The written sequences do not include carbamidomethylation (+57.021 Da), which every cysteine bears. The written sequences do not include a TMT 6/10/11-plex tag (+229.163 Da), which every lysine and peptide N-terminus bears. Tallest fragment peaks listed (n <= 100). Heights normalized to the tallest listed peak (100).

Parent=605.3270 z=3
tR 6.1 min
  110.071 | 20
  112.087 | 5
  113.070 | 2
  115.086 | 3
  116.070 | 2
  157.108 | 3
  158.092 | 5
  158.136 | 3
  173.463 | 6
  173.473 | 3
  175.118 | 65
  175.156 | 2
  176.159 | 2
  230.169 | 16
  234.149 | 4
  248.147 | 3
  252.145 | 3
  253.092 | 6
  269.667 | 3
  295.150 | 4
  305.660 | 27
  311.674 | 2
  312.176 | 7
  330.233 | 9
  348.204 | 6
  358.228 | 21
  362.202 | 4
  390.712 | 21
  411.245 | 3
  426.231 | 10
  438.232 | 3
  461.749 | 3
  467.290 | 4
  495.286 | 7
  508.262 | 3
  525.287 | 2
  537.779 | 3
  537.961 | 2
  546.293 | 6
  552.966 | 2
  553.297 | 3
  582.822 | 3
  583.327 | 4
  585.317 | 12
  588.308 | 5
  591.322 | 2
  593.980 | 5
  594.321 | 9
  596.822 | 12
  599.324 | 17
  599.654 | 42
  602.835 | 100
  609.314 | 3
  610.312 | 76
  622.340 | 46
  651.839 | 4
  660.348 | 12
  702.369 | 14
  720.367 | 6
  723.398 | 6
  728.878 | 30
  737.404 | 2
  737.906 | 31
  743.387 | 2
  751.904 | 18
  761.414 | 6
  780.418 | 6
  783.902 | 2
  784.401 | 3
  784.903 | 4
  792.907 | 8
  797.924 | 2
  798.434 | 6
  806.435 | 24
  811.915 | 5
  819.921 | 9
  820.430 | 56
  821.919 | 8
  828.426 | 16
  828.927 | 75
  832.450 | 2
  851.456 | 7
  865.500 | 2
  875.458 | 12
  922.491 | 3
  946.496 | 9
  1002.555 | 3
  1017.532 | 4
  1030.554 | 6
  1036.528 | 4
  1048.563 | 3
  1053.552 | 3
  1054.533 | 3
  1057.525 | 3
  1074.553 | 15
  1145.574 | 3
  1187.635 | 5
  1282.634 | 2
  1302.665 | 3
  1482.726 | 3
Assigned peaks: 110.071 = imm. H, 112.087 = imm. R-NH3, 157.108 = y1-H2O, 158.092 = y1-NH3, 175.118 = y1, 230.169 = tag ion, 248.147 = b2++, 253.092 = internal HD, 295.150 = y2-NH3, 305.660 = b3++, 311.674 = y5++, 312.176 = y2, 330.233 = a1, 358.228 = b1, 362.202 = b4++, 390.712 = b5++, 411.245 = y3, 426.231 = b6++, 438.232 = y7-NH3++, 461.749 = b7++, 467.290 = a2, 495.286 = b2, 508.262 = y4-NH3, 525.287 = y4, 537.779 = y10-NH3++, 546.293 = y10++, 588.308 = b9-NH3++, 594.321 = y11-NH3++, 596.822 = b9++, 599.324 = prec-H2O+++, 599.654 = prec-NH3+++, 602.835 = y11++, 610.312 = b3, 622.340 = y5, 651.839 = y12-NH3++, 660.348 = y12++, 702.369 = b11++, 720.367 = y13-NH3++, 723.398 = b4, 728.878 = y13++, 743.387 = b12-NH3++, 751.904 = b12++, 761.414 = y6-NH3, 780.418 = b5, 811.915 = b13-NH3++, 820.430 = b13++, 851.456 = b6, 875.458 = y7-NH3, 922.491 = b7, 946.496 = y8-NH3, 1017.532 = y9-NH3, 1036.528 = b8, 1074.553 = y10-NH3, 1187.635 = y11-NH3, 1302.665 = y12-NH3
Likeliest peptide: QHDIGAANRPNVHR
Confidence: almost certain
PTMs: only the fixed ones; Theoretical neutral mass: 1812.9659 Da; Error: -3.7 ppm; Cleavages seen: 13 of 13; Protein match: S-adenosyl-L-methionine-dependent methyltransferase (CTHT_0029470, G0S859); Location: 263-276; Protein's organism: Chaetomium thermophilum; Precursor neutral mass: 1812.959 Da; Order not fixed by the main ion series: none

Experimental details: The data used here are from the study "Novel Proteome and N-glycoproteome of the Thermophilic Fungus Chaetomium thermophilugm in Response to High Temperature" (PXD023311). Taxon: Thermochaetoides thermophila. Conditions of this sample: strain: CGMCC 3.17990; material: mycelium; medium: CCM medium; time: 3 days growth; temperature: 30, 50 and 55 °C mixed in one TMT set; fraction: 7. The digestion used trypsin. The instrument was Q Exactive Plus, and the fragmentation method was HCD.